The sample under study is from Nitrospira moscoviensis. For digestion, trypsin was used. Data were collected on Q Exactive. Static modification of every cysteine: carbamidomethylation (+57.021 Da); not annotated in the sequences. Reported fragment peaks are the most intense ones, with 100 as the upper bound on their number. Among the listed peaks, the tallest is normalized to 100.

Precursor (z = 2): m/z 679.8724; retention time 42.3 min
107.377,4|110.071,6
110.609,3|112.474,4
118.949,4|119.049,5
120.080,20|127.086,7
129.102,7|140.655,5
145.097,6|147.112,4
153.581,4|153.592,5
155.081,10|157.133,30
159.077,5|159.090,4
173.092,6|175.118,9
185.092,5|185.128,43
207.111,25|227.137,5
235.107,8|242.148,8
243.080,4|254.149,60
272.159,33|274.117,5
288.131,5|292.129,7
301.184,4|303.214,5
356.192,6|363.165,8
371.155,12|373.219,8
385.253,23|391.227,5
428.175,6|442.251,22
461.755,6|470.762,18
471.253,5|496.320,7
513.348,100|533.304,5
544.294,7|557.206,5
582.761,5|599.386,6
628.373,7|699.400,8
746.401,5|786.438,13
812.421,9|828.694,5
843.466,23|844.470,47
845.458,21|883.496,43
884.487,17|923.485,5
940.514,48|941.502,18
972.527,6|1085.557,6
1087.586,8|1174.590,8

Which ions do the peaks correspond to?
{"147.112": "y1 +K", "303.214": "y2 +R", "513.348": "y4 +PL", "628.373": "y5 +D", "786.438": "y7 +SA", "883.496": "y8 +P", "442.251": "y8 2+", "940.514": "y9 +G", "470.762": "y9 2+", "1087.586": "y10 +F", "544.294": "y10 2+", "185.128": "b2 +LA", "272.159": "b3 +S", "129.102": "y1-H2O", "496.320": "y4-NH3", "923.485": "y9-NH3", "461.755": "y9-H2O 2+", "254.149": "b3-H2O", "157.133": "a2", "127.086": "GP-CO internal", "155.081": "GP internal", "159.077": "AS internal", "185.092": "PS internal", "207.111": "SF-CO internal", "235.107": "SF internal", "274.117": "SFG-H2O internal", "292.129": "SFG internal", "363.165": "ASFG internal", "371.155": "PSAD internal", "120.080": "immonium F"}

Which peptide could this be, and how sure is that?
LASFGPSADPLRK
Confidence: firm, 99%
Alternative assignments: nothing close

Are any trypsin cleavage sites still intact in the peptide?
Cleavage did not occur after R12; the total is 1.